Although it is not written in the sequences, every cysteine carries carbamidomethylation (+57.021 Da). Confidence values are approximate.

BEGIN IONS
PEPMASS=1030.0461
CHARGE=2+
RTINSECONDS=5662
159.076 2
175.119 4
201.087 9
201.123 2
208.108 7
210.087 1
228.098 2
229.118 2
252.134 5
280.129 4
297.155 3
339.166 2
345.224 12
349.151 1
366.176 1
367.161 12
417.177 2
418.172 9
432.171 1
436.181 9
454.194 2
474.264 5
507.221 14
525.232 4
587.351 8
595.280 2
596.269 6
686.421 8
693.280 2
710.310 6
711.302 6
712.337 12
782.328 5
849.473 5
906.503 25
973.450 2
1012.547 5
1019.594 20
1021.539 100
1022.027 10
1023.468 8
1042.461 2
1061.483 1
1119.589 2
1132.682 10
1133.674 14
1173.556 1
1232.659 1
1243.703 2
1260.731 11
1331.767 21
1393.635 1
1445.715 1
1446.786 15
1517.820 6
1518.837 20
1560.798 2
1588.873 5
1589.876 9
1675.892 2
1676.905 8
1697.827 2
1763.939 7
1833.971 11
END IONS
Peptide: QPASSAADAQLLGYVLEGIR, probability 99%
Chemical formula: C90H147N25O30
Error: +1.5 ppm
Matched intensity: 70%
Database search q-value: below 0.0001
From protein: Linoleate diol synthase (SMACR_09193, A0A8S9A3N1)
Location: 969-988
Precursor neutral mass: 2058.078 Da
What each peak is: 175.119 y1, 345.224 y3, 474.264 y4, 587.351 y5, 686.421 y6, 849.473 y7, 906.503 y8, 1019.594 y9, 1132.682 y10, 1260.731 y11, 1331.767 y12, 1446.786 y13, 1517.820 y14, 1588.873 y15, 1675.892 y16, 1833.971 y18, 297.155 b3, 1243.703 y11-NH3, 208.108 b2-H2O, 280.129 b3-NH3, 366.176 b4-H2O, 367.161 b4-NH3, 454.194 b5-NH3, 525.232 b6-NH3, 595.280 b7-H2O, 596.269 b7-NH3, 710.310 b8-H2O, 711.302 b8-NH3, 782.328 b9-NH3, 1023.468 b11-NH3, 1697.827 b17-NH3, 1021.539 prec-NH3++, 159.076 internal AS, 1589.876 y15 iso1

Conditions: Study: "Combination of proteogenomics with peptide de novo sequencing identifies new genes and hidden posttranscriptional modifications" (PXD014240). The sample was obtained from Sordaria macrospora. Sample details: strain: R19027 (wild type); genotype: wild type; genome: PRJNA391581; material: mycelium; time: 7 days; medium: BMM liquid medium; method: trypsin digestion, pH 8. enzyme=trypsin.